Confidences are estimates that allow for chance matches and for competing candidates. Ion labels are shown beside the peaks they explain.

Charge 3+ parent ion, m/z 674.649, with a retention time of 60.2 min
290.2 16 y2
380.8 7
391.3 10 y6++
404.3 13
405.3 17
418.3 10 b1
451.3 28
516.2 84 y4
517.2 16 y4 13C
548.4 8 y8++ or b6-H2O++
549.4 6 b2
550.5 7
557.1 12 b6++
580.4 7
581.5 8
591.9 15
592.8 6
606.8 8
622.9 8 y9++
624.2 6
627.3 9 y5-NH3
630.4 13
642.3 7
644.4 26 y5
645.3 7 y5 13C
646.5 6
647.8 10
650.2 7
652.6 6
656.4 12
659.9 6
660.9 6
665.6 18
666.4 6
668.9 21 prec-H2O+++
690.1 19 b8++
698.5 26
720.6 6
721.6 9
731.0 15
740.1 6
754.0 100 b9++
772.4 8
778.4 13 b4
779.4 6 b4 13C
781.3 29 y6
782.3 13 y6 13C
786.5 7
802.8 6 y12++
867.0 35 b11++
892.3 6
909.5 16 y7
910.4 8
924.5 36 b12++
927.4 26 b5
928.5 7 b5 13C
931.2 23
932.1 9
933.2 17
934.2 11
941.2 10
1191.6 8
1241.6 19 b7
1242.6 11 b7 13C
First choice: [TMTpro]-IMTQC[Methylthio]WQHQPEDR - very high, 99%
PTMs: a TMTpro tag on the N-terminus and methylthio (MMTS) blocking on C5
Chemical formula: C79[13C]7H133N23[15N]2O25S3
Calculated monoisotopic mass: 2020.9242 Da
Intensity explained: 59%
Organism: Homo sapiens
Measured neutral mass: 2020.925 Da

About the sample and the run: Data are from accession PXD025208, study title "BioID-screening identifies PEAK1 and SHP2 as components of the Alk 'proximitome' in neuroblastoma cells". Sampled organism(s): Homo sapiens. The sample: strain: neuroblastoma cell line expressing inducible ALK-BirA*; material: cells; extract: streptavidin pull-down of biotinylated proteins. Peptides were produced with trypsin as the protease. Mass spectrometer: Orbitrap Fusion Lumos. Fragmentation method: CID. Fragment tolerance: 0.5 m/z.